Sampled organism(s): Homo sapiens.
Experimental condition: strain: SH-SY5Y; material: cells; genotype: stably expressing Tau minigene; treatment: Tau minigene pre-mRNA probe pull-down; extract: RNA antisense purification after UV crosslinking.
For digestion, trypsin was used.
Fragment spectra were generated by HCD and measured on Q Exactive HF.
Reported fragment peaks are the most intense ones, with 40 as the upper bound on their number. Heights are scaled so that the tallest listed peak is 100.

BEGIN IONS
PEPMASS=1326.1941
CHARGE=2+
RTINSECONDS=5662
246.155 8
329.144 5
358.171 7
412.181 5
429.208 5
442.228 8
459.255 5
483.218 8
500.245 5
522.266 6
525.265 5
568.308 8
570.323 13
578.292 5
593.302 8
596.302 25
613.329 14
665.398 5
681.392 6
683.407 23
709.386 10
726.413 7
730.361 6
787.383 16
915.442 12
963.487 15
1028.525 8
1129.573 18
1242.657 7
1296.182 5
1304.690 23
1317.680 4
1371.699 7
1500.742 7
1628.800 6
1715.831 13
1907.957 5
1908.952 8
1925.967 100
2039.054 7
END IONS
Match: IAAGEK[Carbamyl]IPLSQEEITLQGHAFEAR, probability 0.90
Elemental formula: C116H187N33O38; Calculated monoisotopic mass: 2650.3715 Da; Explained intensity: 75%; Precursor neutral mass: 2650.374 Da; Order not shown by the fragments: I1-E5, P8-L9, F21-E22, A23-R24
Annotation: 246.155 [y2+]; 522.266 [y4+]; 593.302 [y5+]; 730.361 [y6+]; 787.383 [y7+]; 915.442 [y8+]; 1028.525 [y9+]; 1129.573 [y10+]; 1242.657 [y11+]; 1371.699 [y12+]; 1500.742 [y13+]; 1628.800 [y14+]; 1715.831 [y15+]; 1925.967 [y17+]; 963.487 [y17++]; 2039.054 [y18+]; 442.228 [b5+]; 613.329 [b6+]; 726.413 [b7+]; 358.171 [y3-NH3+]; 1907.957 [y17-H2O+]; 1908.952 [y17-NH3+]; 596.302 [b6-NH3+]; 709.386 [b7-NH3+]; 1317.680 [prec-NH3++]; 329.144 [internal AAGE]; 429.208 [internal AGEK[Carbamyl]]